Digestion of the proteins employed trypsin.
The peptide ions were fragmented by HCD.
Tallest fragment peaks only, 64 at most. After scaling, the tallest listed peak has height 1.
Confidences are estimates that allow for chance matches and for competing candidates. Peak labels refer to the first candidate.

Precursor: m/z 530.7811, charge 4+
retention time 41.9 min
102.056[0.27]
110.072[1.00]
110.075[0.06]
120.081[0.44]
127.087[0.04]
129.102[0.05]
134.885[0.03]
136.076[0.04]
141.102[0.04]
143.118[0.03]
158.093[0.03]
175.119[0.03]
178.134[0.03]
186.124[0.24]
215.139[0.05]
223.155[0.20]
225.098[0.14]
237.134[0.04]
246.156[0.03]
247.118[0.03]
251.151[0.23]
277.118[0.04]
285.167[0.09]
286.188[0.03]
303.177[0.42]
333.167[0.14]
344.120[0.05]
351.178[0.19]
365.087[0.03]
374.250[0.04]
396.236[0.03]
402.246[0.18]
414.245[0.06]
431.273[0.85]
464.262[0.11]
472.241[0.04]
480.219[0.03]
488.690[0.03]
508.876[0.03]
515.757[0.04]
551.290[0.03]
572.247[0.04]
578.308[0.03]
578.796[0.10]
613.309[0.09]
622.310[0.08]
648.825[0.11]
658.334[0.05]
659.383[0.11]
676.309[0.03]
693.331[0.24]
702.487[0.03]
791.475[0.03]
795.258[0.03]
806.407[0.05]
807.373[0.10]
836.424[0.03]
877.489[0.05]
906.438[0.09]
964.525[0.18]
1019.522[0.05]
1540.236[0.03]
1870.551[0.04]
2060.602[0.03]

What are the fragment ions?
374.25 = y3 +ARK, 431.27 = y4 +G, 659.38 = y6 +EV, 877.49 = y8 +AF, 964.53 = y9 +S, 551.29 = y10^2 +H, 351.18 = b3 +NVH, 464.26 = b4 +I, 578.31 = b5 +N, 693.33 = b6 +D, 807.37 = b7 +N, 906.44 = b8 +V, 1019.52 = b9 +L, 578.80 = b10^2 +H, 622.31 = b11^2 +S, 129.10 = y1-18, 286.19 = y2-17, 414.25 = y4-17, 333.17 = b3-18, 676.31 = b6-17, 613.31 = b11-18^2, 648.83 = b12-18^2, 836.42 = b15-18^2, 186.12 = a2, 223.16 = int. HI-28, 225.10 = int. HS, 237.13 = int. VH, 251.15 = int. HI, 277.12 = int. FE, 285.17 = int. GAR, 344.12 = int. NDN, 480.22 = int. HIND, 102.06 = imm(E), 110.07 = imm(H), 120.08 = imm(F)

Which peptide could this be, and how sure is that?
NVHINDNVLHSAFEVGARK, probability 0.99

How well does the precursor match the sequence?
theoretical_mz=530.7803; error=+1.4 ppm.

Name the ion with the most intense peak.
m/z 110.072 is imm(H): the immonium ion of histidine.

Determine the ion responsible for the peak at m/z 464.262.
Peak m/z 464.262 -> b4: the first 4 residues (NVHI), charge 1+.